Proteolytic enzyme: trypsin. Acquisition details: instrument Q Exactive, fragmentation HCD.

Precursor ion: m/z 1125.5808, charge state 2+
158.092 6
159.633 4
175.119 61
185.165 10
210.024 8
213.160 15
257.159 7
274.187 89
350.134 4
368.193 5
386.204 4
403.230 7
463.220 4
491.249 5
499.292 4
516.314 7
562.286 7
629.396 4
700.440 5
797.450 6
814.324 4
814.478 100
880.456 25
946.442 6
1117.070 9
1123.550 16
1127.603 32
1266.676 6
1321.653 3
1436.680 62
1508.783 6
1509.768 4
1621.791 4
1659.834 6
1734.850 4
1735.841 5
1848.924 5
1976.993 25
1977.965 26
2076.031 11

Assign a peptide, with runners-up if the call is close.
IVYDAYNQRPTDNALLEVR [99%]

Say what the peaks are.
y1 175.119
y2 274.187
y3 403.230
y4 516.314
y5 629.396
y6 700.440
y7 814.478
y10 1127.603
y15++ 880.456
b2 213.160
b4 491.249
b5 562.286
b9 1123.550
b11 1321.653
b12 1436.680
b15 1734.850
b17 1976.993
b18 2076.031
y1-NH3 158.092
y2-NH3 257.159
y3-NH3 386.204
y4-NH3 499.292
y7-NH3 797.450
y11-NH3 1266.676
y13-NH3 1508.783
a2 185.165
prec-NH3++ 1117.070
internal YDA 350.134
b15 13C 1735.841

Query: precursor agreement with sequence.
Taking 1125.5793 as the calculated m/z, the error equals +1.3 ppm.

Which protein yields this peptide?
Uncharacterized protein (LtaPh_1912651, A0A640KEC3, Leishmania tarentolae), residues 423 to 441.